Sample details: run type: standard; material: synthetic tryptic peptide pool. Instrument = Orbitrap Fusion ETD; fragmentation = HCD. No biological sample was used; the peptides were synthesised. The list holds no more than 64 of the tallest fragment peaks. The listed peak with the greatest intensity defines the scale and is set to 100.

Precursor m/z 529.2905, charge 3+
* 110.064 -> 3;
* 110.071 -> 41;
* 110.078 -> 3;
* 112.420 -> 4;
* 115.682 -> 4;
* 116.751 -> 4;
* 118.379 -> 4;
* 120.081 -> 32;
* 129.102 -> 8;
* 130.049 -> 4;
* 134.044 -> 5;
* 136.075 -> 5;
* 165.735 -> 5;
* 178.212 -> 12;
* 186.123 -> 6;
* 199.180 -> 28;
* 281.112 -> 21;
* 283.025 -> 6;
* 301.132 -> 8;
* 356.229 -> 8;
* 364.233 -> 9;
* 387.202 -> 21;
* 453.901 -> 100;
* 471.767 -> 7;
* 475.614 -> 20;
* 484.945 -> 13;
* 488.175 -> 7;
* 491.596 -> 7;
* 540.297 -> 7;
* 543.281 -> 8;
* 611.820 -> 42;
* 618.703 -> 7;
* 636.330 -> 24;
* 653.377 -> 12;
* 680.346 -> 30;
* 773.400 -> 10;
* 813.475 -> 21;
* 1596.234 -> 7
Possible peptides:
  LIHHQAIHGIGKFD (confidence 99%)
Modified residues: none; Molecular formula: C73H112N22O18; Mass error: -1.8 ppm; Intensity explained: 75%; Neutral mass: 1584.850 Da; Stretches of unproven order: Q5-I7, G9-K12
Interpreted peaks: immonium H = 110.07, immonium F = 120.08, y1 = 134.04, internal-GK = 186.12, a2 = 199.18, y2 = 281.11, internal-GIGK = 356.23, b3 = 364.23, y7++ = 387.20, y12+++ = 453.90, y13+++ = 491.60, y10++ = 543.28, y11++ = 611.82, y6 = 636.33, b12++ = 653.38, y12++ = 680.35, y7 = 773.40, b7 = 813.48